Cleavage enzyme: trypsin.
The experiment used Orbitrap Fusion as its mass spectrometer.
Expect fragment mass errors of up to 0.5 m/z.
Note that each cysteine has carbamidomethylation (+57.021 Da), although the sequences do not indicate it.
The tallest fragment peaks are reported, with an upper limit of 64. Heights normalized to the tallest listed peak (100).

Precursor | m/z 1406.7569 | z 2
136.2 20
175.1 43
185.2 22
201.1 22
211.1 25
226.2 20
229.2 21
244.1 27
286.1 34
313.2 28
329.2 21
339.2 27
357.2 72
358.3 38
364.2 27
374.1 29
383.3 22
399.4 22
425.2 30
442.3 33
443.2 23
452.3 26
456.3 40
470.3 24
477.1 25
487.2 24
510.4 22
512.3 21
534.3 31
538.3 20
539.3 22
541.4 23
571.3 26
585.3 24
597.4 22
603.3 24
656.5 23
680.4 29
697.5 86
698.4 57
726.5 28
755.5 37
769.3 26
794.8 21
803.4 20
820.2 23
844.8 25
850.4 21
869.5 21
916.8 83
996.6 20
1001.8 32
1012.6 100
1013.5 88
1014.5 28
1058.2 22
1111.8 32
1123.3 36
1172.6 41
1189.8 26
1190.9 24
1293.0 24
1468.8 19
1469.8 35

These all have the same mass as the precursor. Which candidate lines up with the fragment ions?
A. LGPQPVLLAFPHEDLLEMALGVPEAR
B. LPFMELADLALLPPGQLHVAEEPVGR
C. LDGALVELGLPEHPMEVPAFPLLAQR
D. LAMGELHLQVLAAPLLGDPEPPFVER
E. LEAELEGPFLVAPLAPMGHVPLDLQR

LDGALVELGLPEHPMEVPAFPLLAQR, choice C. Matched b and y ion counts: 2 for A, 3 for B, 19 for C, 3 for D and 2 for E.

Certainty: 0.99
Peak annotations:
y1	175.1
y3	374.1
y4	487.2
y6	697.5
y9	1012.6
y10	1111.8
y13	1468.8
y14 2+	803.4
y16 2+	916.8
y18 2+	1001.8
y19 2+	1058.2
y21 2+	1172.6
y24 2+	1293.0
b2	229.2
b3	286.1
b4	357.2
b5	470.3
b2-H2O	211.1
b4-H2O	339.2
b5-H2O	452.3
b7-H2O	680.4
b9-H2O	850.4
b12-H2O	1189.8
a2	201.1
a4	329.2
a5	442.3
a6	541.4
b12-H2O isotope	1190.9